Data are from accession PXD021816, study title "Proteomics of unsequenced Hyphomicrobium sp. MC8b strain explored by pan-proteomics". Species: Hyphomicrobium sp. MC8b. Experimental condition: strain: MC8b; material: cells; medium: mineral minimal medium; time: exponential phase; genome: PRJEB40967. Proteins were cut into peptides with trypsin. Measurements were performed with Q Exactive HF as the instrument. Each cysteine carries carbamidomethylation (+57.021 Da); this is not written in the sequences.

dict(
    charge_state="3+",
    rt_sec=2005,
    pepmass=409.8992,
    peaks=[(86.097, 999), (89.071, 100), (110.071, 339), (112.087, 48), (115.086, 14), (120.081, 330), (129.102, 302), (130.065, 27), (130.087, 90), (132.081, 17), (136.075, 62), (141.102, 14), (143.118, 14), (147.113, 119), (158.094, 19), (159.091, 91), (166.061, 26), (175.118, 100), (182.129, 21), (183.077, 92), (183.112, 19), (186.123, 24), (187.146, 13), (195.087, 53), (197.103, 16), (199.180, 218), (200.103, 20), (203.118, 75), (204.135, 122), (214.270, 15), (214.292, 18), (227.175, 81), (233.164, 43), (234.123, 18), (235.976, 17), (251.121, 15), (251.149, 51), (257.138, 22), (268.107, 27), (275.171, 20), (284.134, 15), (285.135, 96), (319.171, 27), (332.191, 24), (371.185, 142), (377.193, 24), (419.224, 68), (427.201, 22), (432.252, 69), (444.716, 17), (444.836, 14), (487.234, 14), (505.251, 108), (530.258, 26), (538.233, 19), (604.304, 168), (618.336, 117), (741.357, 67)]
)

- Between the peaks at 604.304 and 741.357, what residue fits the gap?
  A residue mass of 137.059, that of histidine (H), matches the observed gap of 137.053.

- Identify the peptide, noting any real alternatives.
  1) ILLFHGQSGAGK - very strong

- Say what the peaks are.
  86.097: imm. L/I, 110.071: imm. H, 120.081: imm. F, 129.102: y1-H2O, 130.087: y1-NH3, 147.113: y1, 186.123: y2-H2O, 195.087: int. HG, 199.180: a2, 204.135: y2, 227.175: b2, 257.138: int. FH-CO, 275.171: y3, 285.135: int. FH, 332.191: y4, 371.185: y8 2+, 419.224: y5, 444.716: y9 2+, 530.258: y6-NH3, 604.304: y7, 741.357: y8

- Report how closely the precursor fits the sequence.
  Computed m/z 409.8997, giving -1.1 ppm error.

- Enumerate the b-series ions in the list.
  b2.

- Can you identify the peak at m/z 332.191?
  m/z 332.191 = y4; the last 4 residues (GAGK), charge 1+.